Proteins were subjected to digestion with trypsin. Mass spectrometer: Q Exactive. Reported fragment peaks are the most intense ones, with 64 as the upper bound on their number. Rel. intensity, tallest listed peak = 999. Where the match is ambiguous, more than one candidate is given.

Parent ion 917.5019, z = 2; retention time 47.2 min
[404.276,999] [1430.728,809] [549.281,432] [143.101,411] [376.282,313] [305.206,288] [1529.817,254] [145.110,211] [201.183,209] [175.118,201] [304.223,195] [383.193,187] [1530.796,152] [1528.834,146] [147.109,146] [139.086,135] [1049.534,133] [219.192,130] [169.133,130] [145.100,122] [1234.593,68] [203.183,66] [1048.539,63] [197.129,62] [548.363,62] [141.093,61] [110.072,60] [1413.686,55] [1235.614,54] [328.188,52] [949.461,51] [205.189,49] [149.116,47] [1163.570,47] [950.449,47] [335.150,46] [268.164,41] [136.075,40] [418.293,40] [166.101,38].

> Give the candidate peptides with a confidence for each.
[+304.2054]-VPVADVSVVDLTC[+57.0215]R
Est. probability: 0.99
Not ruled out: none in contention

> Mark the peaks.
internal PV-CO at 169.133; y1 at 175.118; internal PV at 197.129; internal PVA at 268.164; internal VDL at 328.188; y2 at 335.150; a1 at 376.282; internal PVAD at 383.193; b1 at 404.276; y4 at 549.281; y8 at 949.461; y9 at 1048.539; y10 at 1163.570; y11 at 1234.593; y13-NH3 at 1413.686; y13 at 1430.728

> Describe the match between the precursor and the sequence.
Expected m/z 917.5059; deviation -4.4 ppm.

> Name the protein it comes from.
glyceraldehyde-3-phosphate dehydrogenase (phosphorylating) (GAPDH, F8QMS9), residues 203 to 216 (shared; other genes: 1).

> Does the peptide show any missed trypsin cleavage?
Zero.

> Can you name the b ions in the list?
b1.